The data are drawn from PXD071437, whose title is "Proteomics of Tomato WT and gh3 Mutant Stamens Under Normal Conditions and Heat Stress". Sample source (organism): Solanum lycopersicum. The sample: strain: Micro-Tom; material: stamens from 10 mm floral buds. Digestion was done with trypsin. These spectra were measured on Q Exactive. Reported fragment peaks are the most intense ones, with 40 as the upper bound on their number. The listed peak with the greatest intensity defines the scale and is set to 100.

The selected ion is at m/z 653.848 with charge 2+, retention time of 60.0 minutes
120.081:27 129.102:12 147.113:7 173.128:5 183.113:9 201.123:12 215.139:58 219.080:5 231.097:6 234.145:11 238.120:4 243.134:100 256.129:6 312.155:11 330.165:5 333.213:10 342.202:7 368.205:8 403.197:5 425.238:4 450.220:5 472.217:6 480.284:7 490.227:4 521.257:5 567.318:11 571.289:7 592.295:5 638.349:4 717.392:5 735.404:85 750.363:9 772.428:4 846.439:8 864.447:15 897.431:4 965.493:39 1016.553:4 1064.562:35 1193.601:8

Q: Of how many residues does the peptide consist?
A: 12 residues long.

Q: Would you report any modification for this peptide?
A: None to report.

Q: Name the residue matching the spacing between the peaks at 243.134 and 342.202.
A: Gap 99.068: valine (V), residue mass 99.068.

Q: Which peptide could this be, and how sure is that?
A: IEVTEPASFSVK, probability 99%

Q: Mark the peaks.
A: 120.081 imm(F) | 129.102 y1-H2O | 147.113 y1 | 173.128 int. VT-CO | 183.113 int. VT-H2O | 201.123 int. VT | 215.139 a2 | 231.097 int. TE | 238.120 int. PAS-H2O | 243.134 b2 | 256.129 int. PAS | 312.155 int. EVT-H2O | 330.165 int. EVT | 333.213 y3 | 342.202 b3 | 368.205 y7²⁺ | 403.197 int. PASF | 425.238 b4-H2O | 480.284 y4 | 490.227 int. PASFS | 567.318 y5 | 638.349 y6 | 717.392 y7-H2O | 735.404 y7 | 846.439 y8-H2O | 864.447 y8 | 965.493 y9 | 1064.562 y10 | 1193.601 y11